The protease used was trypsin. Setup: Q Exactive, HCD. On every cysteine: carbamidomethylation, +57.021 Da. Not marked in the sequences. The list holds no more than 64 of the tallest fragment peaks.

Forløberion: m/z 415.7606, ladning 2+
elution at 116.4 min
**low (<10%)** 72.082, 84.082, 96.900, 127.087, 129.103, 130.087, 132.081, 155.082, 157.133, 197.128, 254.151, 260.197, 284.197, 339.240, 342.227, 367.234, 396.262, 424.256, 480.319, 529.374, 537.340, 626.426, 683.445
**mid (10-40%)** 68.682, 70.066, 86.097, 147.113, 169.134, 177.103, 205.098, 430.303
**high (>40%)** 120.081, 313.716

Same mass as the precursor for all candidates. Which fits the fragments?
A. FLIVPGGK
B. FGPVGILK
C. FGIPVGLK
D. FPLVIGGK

B, FGPVGILK. Count the b and y ions that match: 3 for A, 9 for B, 7 for C and 3 for D.

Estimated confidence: almost certain
Matched peaks: y1 147.113, y2 260.197, y4 430.303, y5 529.374, y6 626.426, y6²⁺ 313.716, y7 683.445, y7²⁺ 342.227, b2 205.098, y1-H2O 129.103, y1-NH3 130.087, a2 177.103, int GP-CO 127.087, int GP 155.082, int PV-CO 169.134, int PV 197.128, int GPV 254.151, int GIL 284.197, int PVGI 367.234, int PVGIL 480.319, P immonium 70.066, V immonium 72.082, K-NH3 immonium 84.082, L/I immonium 86.097, F immonium 120.081